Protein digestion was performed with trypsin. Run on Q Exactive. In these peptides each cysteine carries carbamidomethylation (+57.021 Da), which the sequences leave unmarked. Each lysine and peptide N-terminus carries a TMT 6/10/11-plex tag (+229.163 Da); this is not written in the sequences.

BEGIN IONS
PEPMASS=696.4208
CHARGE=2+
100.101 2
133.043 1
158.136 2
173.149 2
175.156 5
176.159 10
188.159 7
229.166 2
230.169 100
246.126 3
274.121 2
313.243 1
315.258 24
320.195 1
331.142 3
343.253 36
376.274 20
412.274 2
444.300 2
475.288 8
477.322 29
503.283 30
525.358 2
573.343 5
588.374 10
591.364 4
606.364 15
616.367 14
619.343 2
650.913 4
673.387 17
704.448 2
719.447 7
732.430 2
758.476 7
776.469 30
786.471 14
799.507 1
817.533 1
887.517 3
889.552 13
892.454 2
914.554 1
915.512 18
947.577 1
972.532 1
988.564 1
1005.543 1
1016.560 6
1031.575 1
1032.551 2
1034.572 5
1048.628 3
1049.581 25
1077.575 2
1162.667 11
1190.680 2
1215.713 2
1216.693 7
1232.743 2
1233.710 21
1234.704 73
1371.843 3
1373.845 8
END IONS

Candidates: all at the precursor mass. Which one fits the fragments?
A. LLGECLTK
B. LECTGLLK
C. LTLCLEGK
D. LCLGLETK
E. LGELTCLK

D, peptide LCLGLETK. Per candidate, the matched b and y ions number 6 for A, 4 for B, 5 for C, 14 for D and 4 for E.

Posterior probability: 99%
Peaks accounted for:
133.043 immonium C(cam)
230.169 intact tag
246.126 CL-CO internal
274.121 CL internal
315.258 a1
331.142 CLG internal
343.253 b1
376.274 y1
475.288 a2
477.322 y2
503.283 b2
588.374 a3
606.364 y3
616.367 b3
673.387 b4
719.447 y4
758.476 a5
776.469 y5
786.471 b5
887.517 a6
889.552 y6
915.512 b6
988.564 a7
1016.560 b7
1031.575 y7-H2O
1032.551 y7-NH3
1049.581 y7